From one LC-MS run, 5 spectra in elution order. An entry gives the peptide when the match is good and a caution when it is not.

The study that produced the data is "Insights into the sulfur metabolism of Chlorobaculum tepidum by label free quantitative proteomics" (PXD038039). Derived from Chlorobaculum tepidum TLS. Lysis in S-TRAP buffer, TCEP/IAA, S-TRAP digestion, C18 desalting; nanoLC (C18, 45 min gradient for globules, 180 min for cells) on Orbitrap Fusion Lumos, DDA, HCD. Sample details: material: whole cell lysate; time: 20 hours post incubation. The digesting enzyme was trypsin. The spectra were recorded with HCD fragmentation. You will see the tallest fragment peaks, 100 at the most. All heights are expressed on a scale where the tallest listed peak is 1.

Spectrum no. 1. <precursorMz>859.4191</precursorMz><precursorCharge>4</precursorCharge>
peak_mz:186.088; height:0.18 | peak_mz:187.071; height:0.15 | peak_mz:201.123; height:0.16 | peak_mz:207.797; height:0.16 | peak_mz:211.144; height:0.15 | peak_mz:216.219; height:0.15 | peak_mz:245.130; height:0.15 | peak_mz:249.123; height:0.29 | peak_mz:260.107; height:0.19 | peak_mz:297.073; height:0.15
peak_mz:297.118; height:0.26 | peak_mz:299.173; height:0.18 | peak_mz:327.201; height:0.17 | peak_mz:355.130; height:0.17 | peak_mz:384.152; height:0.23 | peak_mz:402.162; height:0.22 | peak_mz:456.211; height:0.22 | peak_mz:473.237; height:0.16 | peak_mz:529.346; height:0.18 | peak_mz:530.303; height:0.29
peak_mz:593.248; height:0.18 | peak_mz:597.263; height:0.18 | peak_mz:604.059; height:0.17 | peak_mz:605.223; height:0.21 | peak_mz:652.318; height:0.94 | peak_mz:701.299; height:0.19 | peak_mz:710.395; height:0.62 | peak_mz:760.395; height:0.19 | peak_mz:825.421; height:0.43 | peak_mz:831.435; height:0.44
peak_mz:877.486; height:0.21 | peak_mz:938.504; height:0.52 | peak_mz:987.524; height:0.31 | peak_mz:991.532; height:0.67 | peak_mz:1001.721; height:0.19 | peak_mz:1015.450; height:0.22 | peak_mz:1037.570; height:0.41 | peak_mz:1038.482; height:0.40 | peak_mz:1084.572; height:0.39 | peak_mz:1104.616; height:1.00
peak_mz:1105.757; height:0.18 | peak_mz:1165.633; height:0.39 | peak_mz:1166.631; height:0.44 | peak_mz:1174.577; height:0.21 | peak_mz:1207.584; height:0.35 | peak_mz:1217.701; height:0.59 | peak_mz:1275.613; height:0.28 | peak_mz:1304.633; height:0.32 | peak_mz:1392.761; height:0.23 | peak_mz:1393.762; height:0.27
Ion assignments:
260.107: b2
605.223: b5
710.395: y6
825.421: y7
938.504: y8
1037.570: y9
1165.633: y10
1166.631: y10 isotope
1392.761: y12
1393.762: y12 isotope
Best candidate: MQETDIQTAQNASTEYGATNIQVLDGIEHVR isolated at M+2
Posterior probability: 0.85
Other possibilities: something unlisted, probability 0.15
PTMs: none | Share of listed intensity explained: 25% | Backbone bonds with an ion: 8 of 30 | Taxon: Chlorobaculum tepidum | Order taken from the database: M1-Q2, E3-D5, I6-T19, N20-I21, G26-R31

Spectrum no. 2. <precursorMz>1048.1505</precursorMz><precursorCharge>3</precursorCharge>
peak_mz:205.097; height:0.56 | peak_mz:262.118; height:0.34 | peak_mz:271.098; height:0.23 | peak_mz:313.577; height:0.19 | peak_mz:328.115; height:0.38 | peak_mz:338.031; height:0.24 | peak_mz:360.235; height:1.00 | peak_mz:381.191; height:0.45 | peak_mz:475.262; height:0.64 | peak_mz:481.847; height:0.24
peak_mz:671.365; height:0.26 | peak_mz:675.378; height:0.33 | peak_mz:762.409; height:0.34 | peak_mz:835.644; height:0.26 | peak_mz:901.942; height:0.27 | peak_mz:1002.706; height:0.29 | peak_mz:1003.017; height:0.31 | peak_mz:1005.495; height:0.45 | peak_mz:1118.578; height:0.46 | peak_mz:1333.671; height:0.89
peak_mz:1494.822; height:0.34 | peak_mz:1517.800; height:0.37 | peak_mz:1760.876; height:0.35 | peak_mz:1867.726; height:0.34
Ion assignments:
205.097: b2
262.118: b3
328.115: int(PDD)
360.235: y3
475.262: y4
675.378: y6
762.409: y7
1005.495: y9
1118.578: y10
1333.671: y12
1517.800: y14
1760.876: y16
Best candidate: GFGFVEM(+15.99)PDDAEANEAISQLNESSLN(+0.98)GRK
Posterior probability: 0.90
PTMs: oxidation on M7 and deamidation on N26 | Share of listed intensity explained: 64% | Backbone bonds with an ion: 11 of 28 | Taxon: Chlorobaculum tepidum | Order taken from the database: G1-F2, F4-A13, N14-E15, A16-I17, S18-Q19, N21-E22, S24-L25, G27-K29

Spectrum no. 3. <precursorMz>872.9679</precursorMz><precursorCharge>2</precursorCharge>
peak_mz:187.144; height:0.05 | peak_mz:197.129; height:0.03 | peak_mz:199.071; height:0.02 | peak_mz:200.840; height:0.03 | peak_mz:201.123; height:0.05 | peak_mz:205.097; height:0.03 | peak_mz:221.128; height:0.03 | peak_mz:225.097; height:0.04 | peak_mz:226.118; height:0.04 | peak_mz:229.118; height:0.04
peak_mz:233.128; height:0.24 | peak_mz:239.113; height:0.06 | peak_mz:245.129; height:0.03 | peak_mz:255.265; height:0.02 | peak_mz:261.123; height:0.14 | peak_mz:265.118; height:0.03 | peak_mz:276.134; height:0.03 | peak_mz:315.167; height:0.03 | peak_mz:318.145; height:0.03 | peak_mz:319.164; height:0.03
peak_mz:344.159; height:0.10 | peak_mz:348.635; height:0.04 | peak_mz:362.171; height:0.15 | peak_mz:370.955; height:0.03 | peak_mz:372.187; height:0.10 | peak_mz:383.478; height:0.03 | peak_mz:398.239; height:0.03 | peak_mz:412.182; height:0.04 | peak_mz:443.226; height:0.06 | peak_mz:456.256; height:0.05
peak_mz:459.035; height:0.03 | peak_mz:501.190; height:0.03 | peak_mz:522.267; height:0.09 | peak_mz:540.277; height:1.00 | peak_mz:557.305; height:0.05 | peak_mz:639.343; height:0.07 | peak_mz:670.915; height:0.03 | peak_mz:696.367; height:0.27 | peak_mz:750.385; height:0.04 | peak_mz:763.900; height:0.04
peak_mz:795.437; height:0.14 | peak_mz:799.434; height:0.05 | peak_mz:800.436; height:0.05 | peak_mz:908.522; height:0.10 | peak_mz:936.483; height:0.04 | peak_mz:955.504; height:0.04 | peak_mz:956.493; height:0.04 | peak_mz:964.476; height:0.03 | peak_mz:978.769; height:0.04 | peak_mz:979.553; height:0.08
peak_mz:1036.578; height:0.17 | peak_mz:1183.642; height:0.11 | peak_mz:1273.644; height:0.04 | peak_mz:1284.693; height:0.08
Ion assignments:
197.129: int(VP)
201.123: b2
205.097: int(FG)
226.118: int(PAG)
233.128: int(PY-CO)
261.123: int(PY)
265.118: int(YT)
276.134: int(FGA)
315.167: y3
344.159: int(TPY-H2O)
362.171: int(TPY)
372.187: y4
443.226: y5
540.277: y6
639.343: y7
696.367: y8
763.900: y16-H2O²⁺
795.437: y9
908.522: y10
979.553: y11
1036.578: y12
1183.642: y13
1284.693: y14
Best candidate: VTPYTFGALVGVPAGN(-17.03)AK
Posterior probability: 0.75
Other possibilities: something unlisted, probability 0.25

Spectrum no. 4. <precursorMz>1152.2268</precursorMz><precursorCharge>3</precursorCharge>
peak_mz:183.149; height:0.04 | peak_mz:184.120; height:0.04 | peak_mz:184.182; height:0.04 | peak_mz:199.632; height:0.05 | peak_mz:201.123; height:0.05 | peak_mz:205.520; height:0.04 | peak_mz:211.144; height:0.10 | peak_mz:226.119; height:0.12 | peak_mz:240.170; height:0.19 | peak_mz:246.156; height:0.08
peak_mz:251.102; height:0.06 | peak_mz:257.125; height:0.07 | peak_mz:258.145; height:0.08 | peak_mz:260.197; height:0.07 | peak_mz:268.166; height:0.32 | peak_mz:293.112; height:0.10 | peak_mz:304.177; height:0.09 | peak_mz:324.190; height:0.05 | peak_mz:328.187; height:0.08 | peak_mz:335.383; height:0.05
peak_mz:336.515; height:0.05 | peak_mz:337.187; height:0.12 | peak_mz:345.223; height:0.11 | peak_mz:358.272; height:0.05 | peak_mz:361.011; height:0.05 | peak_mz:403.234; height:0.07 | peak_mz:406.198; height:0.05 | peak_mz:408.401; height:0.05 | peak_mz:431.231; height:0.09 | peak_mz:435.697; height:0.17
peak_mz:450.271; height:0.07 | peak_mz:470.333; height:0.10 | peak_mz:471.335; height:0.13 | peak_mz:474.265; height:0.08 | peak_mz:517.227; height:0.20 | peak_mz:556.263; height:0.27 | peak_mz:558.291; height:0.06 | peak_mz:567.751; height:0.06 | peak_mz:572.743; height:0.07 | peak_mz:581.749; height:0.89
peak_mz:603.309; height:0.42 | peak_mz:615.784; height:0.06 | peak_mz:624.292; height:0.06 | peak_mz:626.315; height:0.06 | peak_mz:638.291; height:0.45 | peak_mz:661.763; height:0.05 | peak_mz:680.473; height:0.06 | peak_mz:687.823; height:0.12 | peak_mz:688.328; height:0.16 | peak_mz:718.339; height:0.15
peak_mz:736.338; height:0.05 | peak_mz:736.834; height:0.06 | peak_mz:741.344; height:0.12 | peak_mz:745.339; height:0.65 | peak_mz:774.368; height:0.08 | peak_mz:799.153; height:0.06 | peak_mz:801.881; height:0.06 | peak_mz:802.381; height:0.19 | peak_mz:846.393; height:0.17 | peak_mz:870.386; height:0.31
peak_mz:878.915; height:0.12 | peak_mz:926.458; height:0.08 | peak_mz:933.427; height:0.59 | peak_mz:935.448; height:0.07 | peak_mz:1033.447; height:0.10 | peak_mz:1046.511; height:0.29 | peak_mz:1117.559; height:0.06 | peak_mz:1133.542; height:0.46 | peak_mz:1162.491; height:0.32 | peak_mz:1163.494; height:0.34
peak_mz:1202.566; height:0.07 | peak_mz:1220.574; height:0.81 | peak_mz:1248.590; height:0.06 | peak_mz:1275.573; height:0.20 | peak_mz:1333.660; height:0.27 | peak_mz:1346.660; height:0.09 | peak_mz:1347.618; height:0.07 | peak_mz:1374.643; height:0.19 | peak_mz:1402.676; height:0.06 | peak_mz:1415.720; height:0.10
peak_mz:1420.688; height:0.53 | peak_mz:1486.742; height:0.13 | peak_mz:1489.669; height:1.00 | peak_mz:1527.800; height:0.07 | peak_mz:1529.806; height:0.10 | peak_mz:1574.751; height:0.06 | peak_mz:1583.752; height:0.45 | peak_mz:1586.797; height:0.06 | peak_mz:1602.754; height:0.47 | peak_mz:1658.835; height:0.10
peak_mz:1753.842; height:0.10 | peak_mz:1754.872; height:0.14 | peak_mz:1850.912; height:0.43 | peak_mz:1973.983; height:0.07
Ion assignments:
183.149: int(LP-CO)
201.123: int(SL)
211.144: int(LP)
246.156: y2
251.102: int(YS)
268.166: int(LPG)
293.112: int(EY)
304.177: b2
328.187: int(LVD)
345.223: y3
406.198: int(YEL)
431.231: int(PGIY)
435.697: b7²⁺
474.265: y4
517.227: b8²⁺
556.263: b4
572.743: b9-H2O²⁺
581.749: b9²⁺
603.309: y5
638.291: b10²⁺
687.823: b11²⁺
688.328: b11²⁺ isotope
718.339: y6
736.338: b12-H2O²⁺
736.834: b12-H2O²⁺ isotope
741.344: b6
745.339: b12²⁺
801.881: b13²⁺
802.381: b13²⁺ isotope
846.393: y7
870.386: b7
878.915: b15²⁺
926.458: b16-H2O²⁺
933.427: y8
1033.447: b8
1046.511: y9
1133.542: y10
1162.491: b9
1163.494: b9 isotope
1202.566: y11-H2O
1220.574: y11
1275.573: b10
1333.660: y12
1374.643: b11
1402.676: y13-H2O
1420.688: y13
1489.669: b12
1574.751: a13
1583.752: y14
1602.754: b13
1850.912: y17
Best candidate: FRHDGQEYELVDLPGIYSLSSLSQDEEVAR isolated at M+2
Posterior probability: 0.99
PTMs: none | Share of listed intensity explained: 79% | Backbone bonds with an ion: 24 of 29 | Taxon: Chlorobaculum tepidum | Order taken from the database: F1-R2, H3-D4, G5-Q6, P14-G15, A29-R30

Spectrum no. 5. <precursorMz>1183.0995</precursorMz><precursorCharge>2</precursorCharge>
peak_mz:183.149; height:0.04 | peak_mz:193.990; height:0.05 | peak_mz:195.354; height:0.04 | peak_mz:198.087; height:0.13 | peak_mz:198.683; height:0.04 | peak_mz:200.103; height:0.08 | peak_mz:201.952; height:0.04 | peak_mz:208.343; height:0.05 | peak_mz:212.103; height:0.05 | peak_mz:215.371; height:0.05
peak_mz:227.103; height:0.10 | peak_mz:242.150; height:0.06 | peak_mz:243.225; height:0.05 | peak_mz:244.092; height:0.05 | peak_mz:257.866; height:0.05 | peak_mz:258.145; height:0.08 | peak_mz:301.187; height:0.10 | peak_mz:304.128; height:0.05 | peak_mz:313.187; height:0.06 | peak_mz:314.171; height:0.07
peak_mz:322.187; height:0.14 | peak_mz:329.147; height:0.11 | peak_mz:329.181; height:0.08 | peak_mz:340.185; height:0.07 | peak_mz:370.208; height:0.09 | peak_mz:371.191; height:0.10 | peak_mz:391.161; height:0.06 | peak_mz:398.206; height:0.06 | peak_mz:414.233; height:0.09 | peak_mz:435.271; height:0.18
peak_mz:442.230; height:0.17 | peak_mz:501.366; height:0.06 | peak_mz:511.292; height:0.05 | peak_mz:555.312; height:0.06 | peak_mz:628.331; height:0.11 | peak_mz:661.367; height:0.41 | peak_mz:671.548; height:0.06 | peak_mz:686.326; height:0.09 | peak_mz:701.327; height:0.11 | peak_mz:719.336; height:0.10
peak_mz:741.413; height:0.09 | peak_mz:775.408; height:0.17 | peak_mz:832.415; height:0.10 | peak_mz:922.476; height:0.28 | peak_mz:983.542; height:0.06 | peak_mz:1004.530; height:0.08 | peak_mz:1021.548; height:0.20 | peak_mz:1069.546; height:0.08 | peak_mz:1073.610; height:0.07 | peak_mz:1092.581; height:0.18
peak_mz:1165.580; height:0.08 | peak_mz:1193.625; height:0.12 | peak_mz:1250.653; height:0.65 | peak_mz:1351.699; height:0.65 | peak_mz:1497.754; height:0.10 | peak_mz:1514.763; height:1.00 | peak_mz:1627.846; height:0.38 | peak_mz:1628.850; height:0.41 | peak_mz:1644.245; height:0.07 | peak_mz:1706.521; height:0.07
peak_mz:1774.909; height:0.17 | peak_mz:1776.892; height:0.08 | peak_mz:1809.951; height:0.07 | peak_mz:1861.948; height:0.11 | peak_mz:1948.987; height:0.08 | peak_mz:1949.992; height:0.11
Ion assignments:
198.087: b3-H2O
212.103: int(NP)
227.103: int(PE)
258.145: int(GLS)
301.187: a4
322.187: y2
329.181: b4
340.185: int(PEI)
398.206: b5-H2O
435.271: y3
661.367: y5
719.336: b8-H2O
775.408: y6
832.415: b9-H2O
922.476: y7
1021.548: y8
1092.581: y9
1193.625: y10
1250.653: y11
1351.699: y12
1514.763: y13
1627.846: y14
1628.850: y14 isotope
1774.909: y15
1861.948: y16
1948.987: y17
1949.992: y17 isotope
Best candidate: GTGLSSSFIYTGTAVFNPEIFR isolated at M+1
Posterior probability: 0.99
PTMs: none | Share of listed intensity explained: 69% | Backbone bonds with an ion: 16 of 21 | Taxon: Chlorobaculum tepidum | Order taken from the database: G1-L4, P18-E19, F21-R22